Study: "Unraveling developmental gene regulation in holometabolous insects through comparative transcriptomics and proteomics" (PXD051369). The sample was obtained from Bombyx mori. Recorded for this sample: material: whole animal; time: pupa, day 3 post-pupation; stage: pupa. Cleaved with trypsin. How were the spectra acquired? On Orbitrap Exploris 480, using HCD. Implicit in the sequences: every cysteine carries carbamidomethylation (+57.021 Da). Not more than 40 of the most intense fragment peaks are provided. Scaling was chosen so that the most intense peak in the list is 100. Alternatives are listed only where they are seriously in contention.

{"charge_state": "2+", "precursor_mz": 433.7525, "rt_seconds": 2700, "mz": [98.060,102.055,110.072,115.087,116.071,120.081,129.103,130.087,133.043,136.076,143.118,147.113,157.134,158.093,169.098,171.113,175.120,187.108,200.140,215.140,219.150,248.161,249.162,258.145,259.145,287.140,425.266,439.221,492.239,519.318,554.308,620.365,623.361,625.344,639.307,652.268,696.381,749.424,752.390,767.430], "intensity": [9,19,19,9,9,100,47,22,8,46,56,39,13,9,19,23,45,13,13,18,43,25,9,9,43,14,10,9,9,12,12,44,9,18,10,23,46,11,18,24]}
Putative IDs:
#1 VFTGTITK | 0.99
PTMs: none
Molecular formula: C40H67N9O12
Calculated mass: 865.4909 Da
Intensity explained: 39%
Backbone bonds with an ion: 5 of 7
Protein's organism: Bombyx mori
Annotated peaks: y1 147.113 | y2 248.161 | y5 519.318 | y6 620.365 | y7 767.430 | y1-H2O 129.103 | y1-NH3 130.087 | y7-H2O 749.424 | a2 219.150 | immonium F 120.081